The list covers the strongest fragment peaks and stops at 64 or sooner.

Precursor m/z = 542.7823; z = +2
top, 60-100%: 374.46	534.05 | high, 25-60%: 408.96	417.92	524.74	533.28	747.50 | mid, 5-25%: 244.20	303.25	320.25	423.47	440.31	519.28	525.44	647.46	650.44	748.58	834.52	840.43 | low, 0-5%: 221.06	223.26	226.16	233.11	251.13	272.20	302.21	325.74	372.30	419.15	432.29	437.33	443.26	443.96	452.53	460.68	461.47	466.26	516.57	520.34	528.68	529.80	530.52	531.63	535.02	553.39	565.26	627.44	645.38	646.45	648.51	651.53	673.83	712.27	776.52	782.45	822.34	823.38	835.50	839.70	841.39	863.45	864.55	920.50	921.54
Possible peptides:
  YSSPPIHGAR - firm, 99%
PTMs: none | Elemental formula: C48H73N15O14 | Precursor mass error: +3.6 ppm | Backbone bonds with an ion: 7 of 9 | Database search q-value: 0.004 | Peptide ends: one end was not made by the enzyme
Peak annotations:
303.25: y3
440.31: y4
553.39: y5
650.44: y6
325.74: y6^2
747.50: y7
374.46: y7^2
834.52: y8
417.92: y8^2
921.54: y9
645.38: b6
782.45: b7
408.96: y8-H2O^2
233.11: b2-H2O
320.25: b3-H2O
534.05: precursor-H2O^2
651.53: y6 isotope
748.58: y7 isotope
835.50: y8 isotope

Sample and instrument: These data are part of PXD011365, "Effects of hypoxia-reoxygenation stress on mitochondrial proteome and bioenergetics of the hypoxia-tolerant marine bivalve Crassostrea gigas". Sample source (organism): Magallana gigas. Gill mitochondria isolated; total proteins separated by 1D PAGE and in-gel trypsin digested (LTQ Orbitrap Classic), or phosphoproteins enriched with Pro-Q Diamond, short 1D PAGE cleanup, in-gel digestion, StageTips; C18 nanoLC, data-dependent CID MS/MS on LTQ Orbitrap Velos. Protease used: trypsin. Fragmentation = CID. Fragment masses are of low resolution, good to about 0.5 m/z.